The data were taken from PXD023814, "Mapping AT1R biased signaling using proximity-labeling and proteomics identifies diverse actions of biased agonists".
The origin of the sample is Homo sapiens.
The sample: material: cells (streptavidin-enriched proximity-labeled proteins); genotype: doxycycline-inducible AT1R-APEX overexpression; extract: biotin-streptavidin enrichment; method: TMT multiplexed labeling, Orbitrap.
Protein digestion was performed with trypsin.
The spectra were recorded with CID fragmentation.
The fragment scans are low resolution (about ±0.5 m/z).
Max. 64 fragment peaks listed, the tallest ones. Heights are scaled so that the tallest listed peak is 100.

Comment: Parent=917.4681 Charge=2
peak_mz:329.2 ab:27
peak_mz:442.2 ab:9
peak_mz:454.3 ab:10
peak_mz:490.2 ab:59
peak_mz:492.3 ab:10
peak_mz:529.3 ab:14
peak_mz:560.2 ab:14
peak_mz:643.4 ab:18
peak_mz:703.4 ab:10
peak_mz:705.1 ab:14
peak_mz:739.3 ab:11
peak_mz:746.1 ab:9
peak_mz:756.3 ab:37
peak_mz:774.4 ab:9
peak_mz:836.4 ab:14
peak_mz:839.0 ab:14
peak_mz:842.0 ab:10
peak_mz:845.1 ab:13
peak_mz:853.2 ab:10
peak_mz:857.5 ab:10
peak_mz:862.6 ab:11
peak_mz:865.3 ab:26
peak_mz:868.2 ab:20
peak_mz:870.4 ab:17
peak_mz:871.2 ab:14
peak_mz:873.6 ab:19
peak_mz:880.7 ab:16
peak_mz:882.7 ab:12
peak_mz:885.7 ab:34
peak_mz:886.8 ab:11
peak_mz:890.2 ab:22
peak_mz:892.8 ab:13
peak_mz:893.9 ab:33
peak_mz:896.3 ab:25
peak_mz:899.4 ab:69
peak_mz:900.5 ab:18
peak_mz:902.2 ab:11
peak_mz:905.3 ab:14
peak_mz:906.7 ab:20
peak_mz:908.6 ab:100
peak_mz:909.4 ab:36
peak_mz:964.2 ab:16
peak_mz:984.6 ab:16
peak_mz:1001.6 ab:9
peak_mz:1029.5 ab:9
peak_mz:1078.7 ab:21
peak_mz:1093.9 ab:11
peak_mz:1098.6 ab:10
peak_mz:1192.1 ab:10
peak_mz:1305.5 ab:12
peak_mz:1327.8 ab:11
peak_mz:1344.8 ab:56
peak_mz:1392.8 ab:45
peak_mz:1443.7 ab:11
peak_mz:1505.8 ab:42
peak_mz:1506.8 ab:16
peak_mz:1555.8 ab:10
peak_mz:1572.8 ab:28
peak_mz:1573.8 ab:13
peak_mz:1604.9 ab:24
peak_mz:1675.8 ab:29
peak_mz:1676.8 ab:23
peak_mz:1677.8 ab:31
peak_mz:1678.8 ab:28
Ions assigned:
329.2  b1
442.2  b2
490.2  y4
529.3  b3
643.4  b4
756.3  b5
870.4  b6
908.6  p-H2O^2+
964.2  y8
984.6  b7
1078.7  y9
1098.6  b8
1305.5  y11
1327.8  b10-NH3
1344.8  b10
1392.8  y12
1443.7  b11
1505.8  y13
1506.8  y13 13C
1555.8  b12-NH3
1572.8  b12
1573.8  b12 13C
Best hit: [+229.1629]-VLSNLNNNMDVESR [99%]
PTMs: a TMT 6/10/11-plex tag on the N-terminus
Intensity explained: 44%
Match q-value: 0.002
From protein: Protein transport protein Sec16A (SEC16A, O15027)
Residues: 1708-1721
Taxon: Homo sapiens
Measured neutral mass: 1832.922 Da
Order not shown by the fragments: M9-D10, S13-R14